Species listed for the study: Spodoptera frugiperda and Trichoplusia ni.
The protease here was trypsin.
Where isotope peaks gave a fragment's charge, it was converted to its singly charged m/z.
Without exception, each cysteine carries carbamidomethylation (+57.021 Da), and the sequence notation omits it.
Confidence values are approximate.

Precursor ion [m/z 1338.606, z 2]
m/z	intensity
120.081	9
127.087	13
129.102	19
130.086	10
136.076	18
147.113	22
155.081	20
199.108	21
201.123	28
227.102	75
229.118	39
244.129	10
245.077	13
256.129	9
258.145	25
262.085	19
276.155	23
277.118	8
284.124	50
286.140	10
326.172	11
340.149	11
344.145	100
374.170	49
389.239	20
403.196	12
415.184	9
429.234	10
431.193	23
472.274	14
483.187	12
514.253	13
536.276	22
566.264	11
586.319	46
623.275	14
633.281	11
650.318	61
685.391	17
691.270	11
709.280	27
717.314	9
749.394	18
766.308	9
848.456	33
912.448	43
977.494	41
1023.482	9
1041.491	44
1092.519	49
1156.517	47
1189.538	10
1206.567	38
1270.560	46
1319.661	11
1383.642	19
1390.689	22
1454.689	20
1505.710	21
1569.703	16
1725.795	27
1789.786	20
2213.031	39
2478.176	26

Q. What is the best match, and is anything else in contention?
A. VEDLGPEFGYDALNN[Deamidated]EYVNM[Oxidation]IEK
Estimated probability: 99%

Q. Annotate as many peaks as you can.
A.
120.08	imm(F)
127.09	int(GP-CO)
129.10	y1-H2O
130.09	y1-NH3
136.08	imm(Y)
147.11	y1
155.08	int(GP)
199.11	int(PE-CO)
201.12	a2
227.10	int(PE)
229.12	b2
245.08	int(ED)
258.15	y2-H2O
262.09	int(NM[Oxidation])
276.16	y2
277.12	int(EF)
284.12	int(GPE)
286.14	int(DLG)
344.15	b3
374.17	int(PEF)
389.24	y3
415.18	int(EDLG)
431.19	int(GPEF)
472.27	y4-CH4SO
483.19	int(FGYD)
514.25	b5
536.28	y4
586.32	y5-CH4SO
650.32	y5
685.39	y6-CH4SO
709.28	int(PEFGYD)
848.46	y7-CH4SO
912.45	y7
977.49	y8-CH4SO
1023.48	y8-H2O
1041.49	y8
1092.52	y9-CH4SO
1156.52	y9
1206.57	y10-CH4SO
1270.56	y10
1383.64	y11
1390.69	y12-CH4SO
1454.69	y12
1505.71	y13-CH4SO
1569.70	y13
1725.80	y15-CH4SO
1789.79	y15